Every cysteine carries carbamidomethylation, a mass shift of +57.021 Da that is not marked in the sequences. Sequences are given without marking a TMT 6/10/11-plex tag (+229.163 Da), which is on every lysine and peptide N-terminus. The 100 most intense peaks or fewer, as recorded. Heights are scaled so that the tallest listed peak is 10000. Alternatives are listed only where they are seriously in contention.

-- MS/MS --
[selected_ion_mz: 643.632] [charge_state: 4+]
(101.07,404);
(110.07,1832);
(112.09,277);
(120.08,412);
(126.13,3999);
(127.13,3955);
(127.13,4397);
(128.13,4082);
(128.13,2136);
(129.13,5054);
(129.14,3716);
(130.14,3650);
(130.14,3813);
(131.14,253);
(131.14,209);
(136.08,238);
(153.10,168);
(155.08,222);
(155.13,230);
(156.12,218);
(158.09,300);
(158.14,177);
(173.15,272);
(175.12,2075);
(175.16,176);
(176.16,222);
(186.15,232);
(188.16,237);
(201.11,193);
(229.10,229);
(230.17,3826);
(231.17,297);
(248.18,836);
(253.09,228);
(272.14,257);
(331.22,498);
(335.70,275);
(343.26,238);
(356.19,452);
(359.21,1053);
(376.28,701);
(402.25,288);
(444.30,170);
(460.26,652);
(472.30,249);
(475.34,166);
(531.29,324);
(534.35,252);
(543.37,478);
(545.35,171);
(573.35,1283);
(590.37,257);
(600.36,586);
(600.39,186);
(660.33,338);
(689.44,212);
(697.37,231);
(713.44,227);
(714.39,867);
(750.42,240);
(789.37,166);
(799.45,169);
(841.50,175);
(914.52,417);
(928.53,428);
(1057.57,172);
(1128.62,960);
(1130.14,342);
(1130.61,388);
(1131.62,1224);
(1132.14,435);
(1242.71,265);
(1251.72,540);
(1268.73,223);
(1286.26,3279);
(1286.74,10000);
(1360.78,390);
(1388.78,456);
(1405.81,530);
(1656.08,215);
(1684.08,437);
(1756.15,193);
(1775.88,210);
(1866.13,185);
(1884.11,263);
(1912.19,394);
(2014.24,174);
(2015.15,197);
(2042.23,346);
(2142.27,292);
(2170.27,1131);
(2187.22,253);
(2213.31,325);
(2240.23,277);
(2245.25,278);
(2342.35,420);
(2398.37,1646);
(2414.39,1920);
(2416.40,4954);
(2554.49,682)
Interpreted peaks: y1+ +R = 175.12, y3+ +LN = 402.25, y4+ +E = 531.29, y5+ +E = 660.33, y6+ +E = 789.37, y14+ = 2213.31, b1+ +E = 359.21, b2+ +L = 472.30, b3+ +Q = 600.36, b4+ +L = 713.44, b5+ +Q = 841.50, b8+ +KQK = 1684.08, b10+ +VE = 1912.19, b12+ +EE = 2170.27, y1-NH3+ = 158.09, y2-NH3+ = 272.14, a1+ = 331.22, a2+ = 444.30, a8+ = 1656.08, a12+ = 2142.27, parent++ = 1286.26, imm Q = 101.07, imm R-NH3 = 112.09, intact tag = 230.17, reporter = 126.13, reporter = 127.13, reporter = 127.13, reporter = 128.13, reporter = 128.13, reporter = 129.13, reporter = 129.14, reporter = 130.14, reporter = 130.14, reporter = 131.14, reporter = 131.14, intact tag M+1 = 231.17
Hits:
1) ELQLQKQKVEEELNR (0.99)
Mods: only the fixed ones | Molecular formula: C104[13C]12H198N27[15N]3O34 | Calculated monoisotopic mass: 2570.5000 Da | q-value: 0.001 | Source protein: Desmoplakin (DSP, P15924) | Position in protein: 1565-1579 | Species: Homo sapiens | Measured neutral mass: 2570.499 Da

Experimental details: In terms of species, the sample is from Homo sapiens. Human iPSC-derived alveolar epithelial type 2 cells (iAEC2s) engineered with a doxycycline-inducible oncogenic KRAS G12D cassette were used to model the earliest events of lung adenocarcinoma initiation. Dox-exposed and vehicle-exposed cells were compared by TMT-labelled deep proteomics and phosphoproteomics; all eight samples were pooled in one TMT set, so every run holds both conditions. Sample conditions: strain: iPSC line with NKX2-1 GFP and SFTPC tdTomato reporters; material: iPSC-derived alveolar epithelial type 2 cells; genotype: doxycycline-inducible KRAS G12D in AAVS1; extract: whole proteome; tmt mix: doxycycline vs vehicle. Cleaved with trypsin. Spectra were acquired on Q Exactive HF-X. Peaks come from MaxQuant's processed lists, in which most multiply charged fragments are given as 1+.